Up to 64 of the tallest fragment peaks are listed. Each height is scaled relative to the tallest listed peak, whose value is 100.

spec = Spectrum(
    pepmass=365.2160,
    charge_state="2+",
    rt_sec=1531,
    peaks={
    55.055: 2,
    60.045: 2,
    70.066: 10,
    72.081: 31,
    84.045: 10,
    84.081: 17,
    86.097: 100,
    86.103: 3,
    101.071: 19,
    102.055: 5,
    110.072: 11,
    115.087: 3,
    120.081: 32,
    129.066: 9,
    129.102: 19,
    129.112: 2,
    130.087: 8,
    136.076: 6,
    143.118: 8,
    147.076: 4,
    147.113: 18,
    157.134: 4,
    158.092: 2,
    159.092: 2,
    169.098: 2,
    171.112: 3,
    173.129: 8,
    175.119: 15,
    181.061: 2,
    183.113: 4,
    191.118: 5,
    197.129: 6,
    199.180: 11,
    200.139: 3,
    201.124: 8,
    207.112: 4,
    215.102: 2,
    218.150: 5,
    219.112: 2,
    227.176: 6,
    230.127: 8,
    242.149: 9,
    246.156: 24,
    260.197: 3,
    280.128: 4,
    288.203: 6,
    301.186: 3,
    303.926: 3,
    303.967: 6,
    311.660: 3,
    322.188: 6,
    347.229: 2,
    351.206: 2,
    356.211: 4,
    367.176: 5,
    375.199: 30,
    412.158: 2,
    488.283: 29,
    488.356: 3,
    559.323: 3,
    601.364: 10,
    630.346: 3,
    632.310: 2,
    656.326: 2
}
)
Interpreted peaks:
175.119,y1
246.156,y2
375.199,y3
488.283,y4
601.364,y5
301.186,y5^2
129.066,b2
242.149,b3
158.092,y1-NH3
101.071,a2
356.211,precursor-H2O^2
199.180,internal-LL-CO
227.176,internal-LL
84.045,imm(E-H2O)
86.097,imm(L/I)
102.055,imm(E)
Shortlist: {"GALLEAR": 0.65}
Measured neutral mass: 728.417 Da

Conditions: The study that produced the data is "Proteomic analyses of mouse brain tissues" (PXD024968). Sample species: Mus musculus. Proteins were cut into peptides with trypsin. Instrument: Q Exactive HF (fragmentation by HCD).